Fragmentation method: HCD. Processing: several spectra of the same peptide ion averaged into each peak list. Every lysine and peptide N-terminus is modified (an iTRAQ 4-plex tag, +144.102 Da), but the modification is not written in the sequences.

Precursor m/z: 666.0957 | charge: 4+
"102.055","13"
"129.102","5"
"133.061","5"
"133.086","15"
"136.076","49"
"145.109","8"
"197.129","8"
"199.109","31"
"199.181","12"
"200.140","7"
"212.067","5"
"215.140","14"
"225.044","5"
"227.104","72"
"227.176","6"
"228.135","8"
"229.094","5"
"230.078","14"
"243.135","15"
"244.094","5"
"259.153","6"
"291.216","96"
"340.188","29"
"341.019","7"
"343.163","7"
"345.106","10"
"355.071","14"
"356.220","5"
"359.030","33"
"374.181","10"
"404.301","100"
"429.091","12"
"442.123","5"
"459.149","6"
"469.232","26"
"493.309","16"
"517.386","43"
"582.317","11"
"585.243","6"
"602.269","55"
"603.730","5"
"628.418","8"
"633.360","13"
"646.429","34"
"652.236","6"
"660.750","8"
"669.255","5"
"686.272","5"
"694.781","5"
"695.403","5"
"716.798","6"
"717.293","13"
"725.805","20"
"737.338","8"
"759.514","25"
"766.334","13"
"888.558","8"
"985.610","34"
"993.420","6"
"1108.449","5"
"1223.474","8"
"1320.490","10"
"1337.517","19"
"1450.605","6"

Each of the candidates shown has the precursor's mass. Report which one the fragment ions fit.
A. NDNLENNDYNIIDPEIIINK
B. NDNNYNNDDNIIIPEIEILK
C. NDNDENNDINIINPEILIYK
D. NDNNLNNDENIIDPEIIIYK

Selected: B, NDNNYNNDDNIIIPEIEILK.

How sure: confident, 99%
Fragment assignments: 102.055 [immonium E] | 136.076 [immonium Y] | 145.109 [cleaved tag] | 199.109 [int(PE-CO)] | 199.181 [int(II-CO)] | 200.140 [int(NI-CO)] | 215.140 [int(EI-CO)] | 227.104 [int(PE)] | 227.176 [int(II)] | 228.135 [int(NI)] | 229.094 [int(NN)] | 230.078 [int(DN)] | 243.135 [int(EI)] | 259.153 [b1] | 291.216 [y1] | 340.188 [int(IPE)] | 343.163 [int(DNI)] | 345.106 [int(NDD)] | 356.220 [int(IEI)] | 374.181 [b2] | 404.301 [y2] | 459.149 [int(NNDD)] | 469.232 [int(PEIE)] | 493.309 [y7²⁺] | 517.386 [y3] | 582.317 [int(PEIEI)] | 585.243 [b4-NH3] | 602.269 [b4] | 628.418 [y4-H2O] | 646.429 [y4] | 695.403 [int(PEIEIL)] | 759.514 [y5] | 888.558 [y6] | 985.610 [y7] | 993.420 [b7] | 1108.449 [b8] | 1223.474 [b9] | 1320.490 [b10-NH3] | 1337.517 [b10] | 1450.605 [b11]